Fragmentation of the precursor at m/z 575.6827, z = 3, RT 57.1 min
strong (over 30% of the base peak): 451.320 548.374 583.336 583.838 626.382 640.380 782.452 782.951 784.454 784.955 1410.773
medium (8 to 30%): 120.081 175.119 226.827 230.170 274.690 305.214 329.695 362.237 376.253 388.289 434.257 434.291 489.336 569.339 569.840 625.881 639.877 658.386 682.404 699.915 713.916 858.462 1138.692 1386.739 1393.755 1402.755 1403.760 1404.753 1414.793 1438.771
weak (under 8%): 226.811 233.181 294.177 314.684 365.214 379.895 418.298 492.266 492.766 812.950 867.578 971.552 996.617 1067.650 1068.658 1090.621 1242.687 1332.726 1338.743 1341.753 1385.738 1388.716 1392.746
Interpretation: (tmtpro)-GPQAAEIFK(tmtpro)R
Conf.: almost certain, 99%
Modifications: a TMTpro tag on the N-terminus and a TMTpro tag on K9
Calculated monoisotopic mass: 1724.0230 Da
Explained intensity: 18%
Bonds covered: 7 of 9
Measured neutral mass: 1724.026 Da
Order taken from the database: P2-Q3, F8-K9
Peak identities: b(4)-18 (640.380); immonium F (120.081); b(1) (362.237); y(4)^2 (434.291); b(6) (858.462); y(9)^2 (682.404); y(1) (175.119); cleaved tag (305.214); b(3)-18 (569.339); b(4) (658.386); y(7) (1138.692); y(6) M+1 (1068.658); y(6) (1067.650); b(7) (971.552); y(4) (867.578); y(5) (996.617)

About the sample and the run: Digestion protease: trypsin. Mass spectrometer used: Orbitrap Fusion Lumos.